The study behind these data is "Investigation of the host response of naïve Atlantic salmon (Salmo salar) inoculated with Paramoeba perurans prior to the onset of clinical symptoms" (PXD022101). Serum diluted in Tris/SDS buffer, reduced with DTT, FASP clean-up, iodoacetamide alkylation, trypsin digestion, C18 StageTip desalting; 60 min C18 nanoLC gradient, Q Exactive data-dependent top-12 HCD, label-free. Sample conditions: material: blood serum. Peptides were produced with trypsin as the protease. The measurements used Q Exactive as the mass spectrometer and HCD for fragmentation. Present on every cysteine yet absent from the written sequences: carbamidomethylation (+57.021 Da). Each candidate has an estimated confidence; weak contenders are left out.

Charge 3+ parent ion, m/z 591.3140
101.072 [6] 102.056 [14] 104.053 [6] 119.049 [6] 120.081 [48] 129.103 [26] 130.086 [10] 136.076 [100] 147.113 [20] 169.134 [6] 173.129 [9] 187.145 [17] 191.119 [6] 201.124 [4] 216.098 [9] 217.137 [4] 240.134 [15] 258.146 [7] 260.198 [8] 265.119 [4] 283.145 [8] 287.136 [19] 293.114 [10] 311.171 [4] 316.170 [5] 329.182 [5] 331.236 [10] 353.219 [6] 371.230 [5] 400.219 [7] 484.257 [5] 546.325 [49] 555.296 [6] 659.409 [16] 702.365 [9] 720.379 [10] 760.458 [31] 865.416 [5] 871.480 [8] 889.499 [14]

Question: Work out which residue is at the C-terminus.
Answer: K = lysine.

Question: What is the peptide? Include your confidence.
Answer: EKLMAFYETISQAIK (confidence 99%)

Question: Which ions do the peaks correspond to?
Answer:
immonium Q	101.072
a1+	102.056
immonium M	104.053
immonium F	120.081
y1-H2O+	129.103
y1-NH3+	130.086
immonium Y	136.076
y1+	147.113
internal IS-CO	173.129
internal IS	201.124
internal SQ	216.098
b2-H2O+	240.134
b2+	258.146
y2+	260.198
internal YE-CO	265.119
internal SQA	287.136
internal YE	293.114
internal ISQ-H2O	311.171
internal LMA	316.170
internal ISQ	329.182
y3+	331.236
b3-H2O+	353.219
b3+	371.230
internal ISQA	400.219
b4-H2O+	484.257
y5+	546.325
b5-H2O+	555.296
y6+	659.409
b6-H2O+	702.365
b6+	720.379
y7+	760.458
y8+	889.499

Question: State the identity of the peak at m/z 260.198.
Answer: m/z 260.198 represents y2+, namely the last 2 residues (IK), charge 1+.

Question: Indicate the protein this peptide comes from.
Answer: Apolipoprotein A-I (APOA1, B5XBH3), residues 247 to 261.